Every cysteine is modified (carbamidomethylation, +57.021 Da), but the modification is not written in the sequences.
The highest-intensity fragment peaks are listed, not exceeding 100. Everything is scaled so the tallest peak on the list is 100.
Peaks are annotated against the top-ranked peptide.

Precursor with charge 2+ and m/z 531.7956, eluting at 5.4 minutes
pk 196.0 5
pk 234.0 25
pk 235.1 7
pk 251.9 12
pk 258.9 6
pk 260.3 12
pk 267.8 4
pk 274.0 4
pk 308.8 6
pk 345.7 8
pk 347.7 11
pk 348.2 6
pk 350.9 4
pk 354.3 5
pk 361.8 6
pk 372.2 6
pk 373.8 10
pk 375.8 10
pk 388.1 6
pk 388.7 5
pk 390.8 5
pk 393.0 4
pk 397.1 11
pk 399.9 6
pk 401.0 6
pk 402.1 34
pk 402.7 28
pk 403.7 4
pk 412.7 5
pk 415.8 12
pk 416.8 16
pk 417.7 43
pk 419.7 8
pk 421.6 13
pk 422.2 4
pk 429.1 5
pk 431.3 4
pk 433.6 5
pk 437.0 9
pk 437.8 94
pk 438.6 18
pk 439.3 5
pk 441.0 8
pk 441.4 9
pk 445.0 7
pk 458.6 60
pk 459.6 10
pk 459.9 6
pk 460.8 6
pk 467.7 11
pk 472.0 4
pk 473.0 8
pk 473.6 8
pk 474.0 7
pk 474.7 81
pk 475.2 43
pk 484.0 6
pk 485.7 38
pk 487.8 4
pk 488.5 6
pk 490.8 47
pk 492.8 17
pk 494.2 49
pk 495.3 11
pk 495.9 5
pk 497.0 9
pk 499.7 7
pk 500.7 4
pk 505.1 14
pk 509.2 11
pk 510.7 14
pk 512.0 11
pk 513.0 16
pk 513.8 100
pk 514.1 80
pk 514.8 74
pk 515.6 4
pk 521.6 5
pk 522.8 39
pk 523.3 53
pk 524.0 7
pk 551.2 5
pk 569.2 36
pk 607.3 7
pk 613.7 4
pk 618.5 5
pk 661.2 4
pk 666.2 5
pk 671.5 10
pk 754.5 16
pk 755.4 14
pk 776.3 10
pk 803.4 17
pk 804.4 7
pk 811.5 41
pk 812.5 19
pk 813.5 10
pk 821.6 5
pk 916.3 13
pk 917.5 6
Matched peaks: 260.3 = y2 +IK, 494.2 = y4 +PH, 607.3 = y5 +I, 754.5 = y6 +F, 811.5 = y7 +G, 474.7 = y8++ +H, 569.2 = b6, 803.4 = b8 +PH, 234.0 = b3-H2O, 551.2 = b6-H2O, 523.3 = parent-H2O++, 495.3 = y4 isotope, 804.4 = b8 isotope, 812.5 = y7 isotope
Proposed peptide: GGHGFIPHIK, probability 99%
Chemical formula: C50H75N15O11 | Theoretical neutral mass: 1061.5770 Da | Precursor mass error: -0.4 ppm | Cleavages seen: 6 of 9 | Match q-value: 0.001 | Observed mass: 1061.577 Da | Order not shown by the fragments: P7-H8, I9-K10

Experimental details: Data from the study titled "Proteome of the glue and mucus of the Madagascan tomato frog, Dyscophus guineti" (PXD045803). Sample: Dyscophus guineti. The sample: time: adult. Digest: trypsin. Recorded on Q Exactive. Expect fragment mass errors of up to 0.5 m/z.